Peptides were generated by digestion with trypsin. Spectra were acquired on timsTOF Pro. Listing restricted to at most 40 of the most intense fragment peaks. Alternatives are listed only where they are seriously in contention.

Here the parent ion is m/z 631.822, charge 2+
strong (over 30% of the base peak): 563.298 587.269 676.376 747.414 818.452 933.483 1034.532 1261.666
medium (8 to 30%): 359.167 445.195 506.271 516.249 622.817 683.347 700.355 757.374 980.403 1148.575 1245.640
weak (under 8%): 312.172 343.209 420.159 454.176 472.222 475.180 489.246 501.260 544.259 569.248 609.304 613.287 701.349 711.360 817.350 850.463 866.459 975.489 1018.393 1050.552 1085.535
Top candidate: DLTDAAIGPAYR (0.99)
Modified residues: none
Chemical formula: C55H87N15O19
Share of listed intensity explained: 66%
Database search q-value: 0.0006
Measured neutral mass: 1261.629 Da
Stretches of unproven order: D1-L2, P9-R12
Identified fragments: y5 = 563.298, y7 = 747.414, y6 = 676.376, b6 = 587.269, y9 = 933.483, y8 = 818.452, y10 = 1034.532, y4 = 506.271, precursor-H2O^2 = 622.817, b7 = 700.355, b4 = 445.195, b8 = 757.374, y4-NH3 = 489.246